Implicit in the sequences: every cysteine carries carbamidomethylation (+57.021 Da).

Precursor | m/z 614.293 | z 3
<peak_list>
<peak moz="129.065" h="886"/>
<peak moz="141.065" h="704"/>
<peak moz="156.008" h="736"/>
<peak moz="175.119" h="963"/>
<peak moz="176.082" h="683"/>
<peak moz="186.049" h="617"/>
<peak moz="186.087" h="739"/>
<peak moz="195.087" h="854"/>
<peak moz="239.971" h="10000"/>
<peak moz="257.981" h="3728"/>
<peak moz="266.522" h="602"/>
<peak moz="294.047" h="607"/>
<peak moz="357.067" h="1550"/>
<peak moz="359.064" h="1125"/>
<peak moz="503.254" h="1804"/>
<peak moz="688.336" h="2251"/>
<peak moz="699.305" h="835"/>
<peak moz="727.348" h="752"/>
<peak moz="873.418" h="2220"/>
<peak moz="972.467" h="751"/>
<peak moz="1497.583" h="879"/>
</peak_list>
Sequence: ADSSRHSQVGQGQSSGPR (prob. 90%)
PTMs: none
Calculated monoisotopic mass: 1839.8572 Da
Share of listed intensity explained: 22%
Bond coverage: 4 of 17
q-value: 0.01
Measured neutral mass: 1839.857 Da
Peak assignments: 688.34 [y7], 873.42 [y9], 503.25 [y5], 175.12 [y1]

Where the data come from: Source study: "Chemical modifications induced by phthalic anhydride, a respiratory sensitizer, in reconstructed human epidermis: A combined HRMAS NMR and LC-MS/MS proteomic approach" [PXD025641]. Organism of origin: Homo sapiens. Sample conditions: material: reconstructed human epidermis; treatment: phthalic anhydride (13C). Proteins were cut into peptides with trypsin. Mass spectrometer: Q Exactive HF.